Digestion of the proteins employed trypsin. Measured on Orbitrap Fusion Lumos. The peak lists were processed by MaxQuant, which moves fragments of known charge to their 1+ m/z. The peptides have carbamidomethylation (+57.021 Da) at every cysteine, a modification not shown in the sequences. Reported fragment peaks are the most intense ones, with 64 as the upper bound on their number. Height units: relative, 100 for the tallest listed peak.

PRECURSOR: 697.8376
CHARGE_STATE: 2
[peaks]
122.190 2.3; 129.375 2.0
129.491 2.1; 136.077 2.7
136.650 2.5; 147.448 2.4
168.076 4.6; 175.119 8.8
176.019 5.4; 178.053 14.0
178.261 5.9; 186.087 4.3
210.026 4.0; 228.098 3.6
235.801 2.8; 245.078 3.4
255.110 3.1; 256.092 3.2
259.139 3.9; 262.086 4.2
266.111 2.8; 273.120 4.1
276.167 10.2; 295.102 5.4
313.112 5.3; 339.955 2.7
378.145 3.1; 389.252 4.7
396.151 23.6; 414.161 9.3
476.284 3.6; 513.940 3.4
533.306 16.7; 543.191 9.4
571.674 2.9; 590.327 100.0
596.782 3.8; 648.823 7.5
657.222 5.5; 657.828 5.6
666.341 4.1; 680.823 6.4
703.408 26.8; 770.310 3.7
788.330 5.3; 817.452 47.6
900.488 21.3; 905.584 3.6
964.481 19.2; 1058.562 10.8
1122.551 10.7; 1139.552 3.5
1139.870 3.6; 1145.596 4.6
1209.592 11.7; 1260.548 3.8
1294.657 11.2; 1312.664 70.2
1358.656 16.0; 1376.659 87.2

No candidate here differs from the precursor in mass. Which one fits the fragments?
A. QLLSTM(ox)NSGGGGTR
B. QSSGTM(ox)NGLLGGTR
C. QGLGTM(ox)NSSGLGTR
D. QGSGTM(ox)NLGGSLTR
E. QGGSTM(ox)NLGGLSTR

QGSGTM(ox)NLGGSLTR (D). b and y ions matched to peaks: 2 for A, 2 for B, 5 for C, 13 for D and 10 for E.

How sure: 99%
Fragment matches: 168.076 b2-H2O, 175.119 y1, 186.087 b2, 255.110 b3-H2O, 256.092 b3-NH3, 259.139 y2-NH3, 262.086 internal M(ox)N, 273.120 b3, 276.167 y2, 313.112 b4-NH3, 389.252 y3, 414.161 b5-NH3, 476.284 y4, 533.306 y5, 590.327 y6, 596.782 y12-NH3++, 703.408 y7, 788.330 b8-NH3, 817.452 y8, 900.488 y9-CH4SO, 964.481 y9, 1058.562 y11-CH4SO, 1122.551 y11, 1145.596 y12-CH4SO, 1209.592 y12